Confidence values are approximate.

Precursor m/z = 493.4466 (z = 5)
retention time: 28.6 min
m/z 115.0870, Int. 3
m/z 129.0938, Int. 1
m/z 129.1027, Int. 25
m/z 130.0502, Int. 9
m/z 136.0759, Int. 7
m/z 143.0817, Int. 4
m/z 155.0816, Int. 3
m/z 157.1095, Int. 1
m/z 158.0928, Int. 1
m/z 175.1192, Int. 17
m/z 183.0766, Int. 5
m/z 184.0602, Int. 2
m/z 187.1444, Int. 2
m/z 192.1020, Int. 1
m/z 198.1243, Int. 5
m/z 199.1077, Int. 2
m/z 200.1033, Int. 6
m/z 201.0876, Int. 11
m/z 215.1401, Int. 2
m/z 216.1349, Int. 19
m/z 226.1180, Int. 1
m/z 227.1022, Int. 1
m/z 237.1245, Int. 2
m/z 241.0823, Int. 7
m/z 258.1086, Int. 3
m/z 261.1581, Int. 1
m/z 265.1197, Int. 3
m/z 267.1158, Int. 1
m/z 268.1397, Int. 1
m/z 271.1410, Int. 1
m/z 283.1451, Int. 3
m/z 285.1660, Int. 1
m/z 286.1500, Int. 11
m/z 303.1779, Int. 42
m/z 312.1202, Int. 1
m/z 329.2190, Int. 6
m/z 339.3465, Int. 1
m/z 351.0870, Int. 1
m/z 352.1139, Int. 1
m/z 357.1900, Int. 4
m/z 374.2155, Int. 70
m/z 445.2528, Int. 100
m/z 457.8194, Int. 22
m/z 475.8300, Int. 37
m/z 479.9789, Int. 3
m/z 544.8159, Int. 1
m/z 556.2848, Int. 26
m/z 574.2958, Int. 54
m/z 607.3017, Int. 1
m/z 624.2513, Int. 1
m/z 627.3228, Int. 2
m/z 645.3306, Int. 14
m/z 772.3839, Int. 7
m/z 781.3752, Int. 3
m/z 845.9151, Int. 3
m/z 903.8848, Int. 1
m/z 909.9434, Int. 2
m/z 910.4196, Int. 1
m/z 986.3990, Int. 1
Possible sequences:
1) SKLGRYNEEERAQQEAEAAQR (90%)
PTMs: none
Matched intensity: 74%
Bonds covered: 8 of 20
Organism: Homo sapiens
Neutral mass: 2462.197 Da
Residues the ladder does not order: S1-K2, G4-E15
Interpreted peaks:
115.0870 → int(AA-CO)
136.0759 → immonium Y
143.0817 → int(AA)
157.1095 → y1-H2O
158.0928 → y1-NH3
175.1192 → y1
183.0766 → int(EA-H2O)
198.1243 → b2-H2O
199.1077 → b2-NH3
200.1033 → int(AQ)
201.0876 → int(EA)
216.1349 → b2
258.1086 → int(QE)
271.1410 → int(AAQ)
285.1660 → y2-H2O
286.1500 → y2-NH3
303.1779 → y2
329.2190 → b3
357.1900 → y3-NH3
374.2155 → y3
445.2528 → y4
556.2848 → y5-H2O
574.2958 → y5
627.3228 → y6-H2O
645.3306 → y6
772.3839 → b13-H2O++
909.9434 → b15++

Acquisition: Sample from Homo sapiens. Proteolytic enzyme: trypsin. MS/MS fragmentation: HCD.